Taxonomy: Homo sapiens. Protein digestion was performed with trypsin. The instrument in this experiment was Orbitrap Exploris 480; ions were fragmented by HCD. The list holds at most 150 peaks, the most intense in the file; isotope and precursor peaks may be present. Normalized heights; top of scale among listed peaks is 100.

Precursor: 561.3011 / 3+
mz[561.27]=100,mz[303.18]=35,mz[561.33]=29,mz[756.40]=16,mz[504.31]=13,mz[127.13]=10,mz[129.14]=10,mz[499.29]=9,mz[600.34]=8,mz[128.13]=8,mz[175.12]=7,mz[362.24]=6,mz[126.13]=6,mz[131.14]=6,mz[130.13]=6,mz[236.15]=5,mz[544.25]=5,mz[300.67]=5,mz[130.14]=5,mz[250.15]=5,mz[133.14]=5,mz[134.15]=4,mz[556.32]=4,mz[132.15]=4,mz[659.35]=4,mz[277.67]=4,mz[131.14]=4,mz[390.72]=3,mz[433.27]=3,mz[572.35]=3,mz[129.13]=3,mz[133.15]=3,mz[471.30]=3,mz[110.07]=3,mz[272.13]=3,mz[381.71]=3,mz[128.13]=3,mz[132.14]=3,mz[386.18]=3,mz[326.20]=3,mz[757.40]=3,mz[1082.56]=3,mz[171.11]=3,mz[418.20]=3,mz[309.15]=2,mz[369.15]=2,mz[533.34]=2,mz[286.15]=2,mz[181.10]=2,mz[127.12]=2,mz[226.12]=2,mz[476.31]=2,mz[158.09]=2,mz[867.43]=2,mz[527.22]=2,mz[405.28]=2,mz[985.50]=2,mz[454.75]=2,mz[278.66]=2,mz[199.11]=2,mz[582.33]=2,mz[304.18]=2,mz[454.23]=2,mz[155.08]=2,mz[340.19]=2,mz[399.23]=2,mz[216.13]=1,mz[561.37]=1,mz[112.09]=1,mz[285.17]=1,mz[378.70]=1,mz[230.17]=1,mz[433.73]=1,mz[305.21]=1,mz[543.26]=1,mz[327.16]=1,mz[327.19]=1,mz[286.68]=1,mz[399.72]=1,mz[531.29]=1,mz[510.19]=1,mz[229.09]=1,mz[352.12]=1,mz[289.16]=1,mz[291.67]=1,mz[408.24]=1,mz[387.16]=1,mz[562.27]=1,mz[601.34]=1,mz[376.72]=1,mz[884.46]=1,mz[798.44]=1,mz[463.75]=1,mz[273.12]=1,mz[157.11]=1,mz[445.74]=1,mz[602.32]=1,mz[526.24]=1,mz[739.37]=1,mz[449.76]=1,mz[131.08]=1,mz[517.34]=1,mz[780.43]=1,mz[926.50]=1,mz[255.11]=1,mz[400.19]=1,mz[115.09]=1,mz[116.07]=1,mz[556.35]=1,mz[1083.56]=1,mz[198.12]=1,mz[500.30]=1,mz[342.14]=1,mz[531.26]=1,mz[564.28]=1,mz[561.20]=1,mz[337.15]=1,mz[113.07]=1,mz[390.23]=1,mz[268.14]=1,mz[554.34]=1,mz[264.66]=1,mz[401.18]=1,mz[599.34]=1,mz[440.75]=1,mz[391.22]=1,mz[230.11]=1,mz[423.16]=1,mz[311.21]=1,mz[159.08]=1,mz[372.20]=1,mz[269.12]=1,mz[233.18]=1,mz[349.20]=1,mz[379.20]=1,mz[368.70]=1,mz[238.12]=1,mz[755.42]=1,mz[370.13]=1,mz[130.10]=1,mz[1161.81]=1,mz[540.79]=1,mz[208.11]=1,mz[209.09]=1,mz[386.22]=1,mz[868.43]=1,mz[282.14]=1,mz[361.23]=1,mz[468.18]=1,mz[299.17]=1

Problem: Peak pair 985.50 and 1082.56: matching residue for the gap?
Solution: The difference is 97.06, which corresponds to proline (P), residue mass 97.05.

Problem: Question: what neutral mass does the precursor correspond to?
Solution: 1680.881 Da. Working: subtract the proton mass 1.00728 from the m/z, then multiply by 3.

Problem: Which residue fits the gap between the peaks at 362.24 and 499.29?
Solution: For a gap of 137.05, the match is histidine (H), with residue mass 137.06.

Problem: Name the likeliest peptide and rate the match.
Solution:
  (tmtpro)-GHTPTQPGALN(deam)QR [99%]

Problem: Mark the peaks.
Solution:
- immonium H, 110.07
- immonium R-NH3, 112.09
- reporter, 126.13
- reporter, 127.12
- reporter, 127.13
- reporter, 128.13
- reporter, 128.13
- reporter, 129.13
- reporter, 129.14
- reporter, 130.13
- reporter, 130.14
- reporter, 131.14
- reporter, 131.14
- reporter, 132.14
- reporter, 132.15
- reporter, 133.14
- reporter, 133.15
- reporter, 134.15
- int. PG, 155.08
- y1-H2O, 157.11
- y1-NH3, 158.09
- int. TP-CO, 171.11
- y1, 175.12
- int. TP-H2O, 181.10
- int. QP-CO, 198.12
- int. TP, 199.11
- int. QP, 226.12
- int. TQ, 230.11
- b2 2+, 250.15
- y2-H2O, 285.17
- y2-NH3, 286.15
- b3-H2O 2+, 291.67
- b3 2+, 300.67
- y2, 303.18
- y2 isotope, 304.18
- intact tag, 305.21
- int. PTQ-H2O, 309.15
- int. PTQ, 327.16
- b4-H2O 2+, 340.19
- b4 2+, 349.20
- b1, 362.24
- y7 2+, 378.70
- y7 2+ isotope, 379.20
- b5-H2O 2+, 390.72
- b5-H2O 2+ isotope, 391.22
- b5 2+, 399.72
- y3-H2O, 400.19
- y3-NH3, 401.18
- y3, 418.20
- int. PGALN(deam), 454.23
- b6-H2O 2+, 454.75
- b6 2+, 463.75
- a2, 471.30
- b2, 499.29
- b2 isotope, 500.30
- y4, 531.29
- b8 2+, 540.79
- a3, 572.35
- b3-H2O, 582.33
- b3, 600.34
- b3 isotope, 601.34
- y5, 602.32
- y6, 659.35
- y7-NH3, 739.37
- y7, 756.40
- y7 isotope, 757.40
- b5-H2O, 780.43
- b5, 798.44
- y8-NH3, 867.43
- y8-NH3 isotope, 868.43
- y8, 884.46
- b6, 926.50
- y9, 985.50
- y10, 1082.56
- y10 isotope, 1083.56

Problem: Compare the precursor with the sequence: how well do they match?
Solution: Computed m/z 561.3029, giving -3.2 ppm error.

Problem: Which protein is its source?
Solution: Basement membrane-specific heparan sulfate proteoglycan core protein (HSPG2, P98160), residues 648 to 660.

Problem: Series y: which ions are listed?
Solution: y1, y2, y3, y4, y5, y6, y7, y8, y9 and y10.

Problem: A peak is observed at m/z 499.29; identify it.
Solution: m/z 499.29 = b2; the first 2 residues (GH), charge 1+.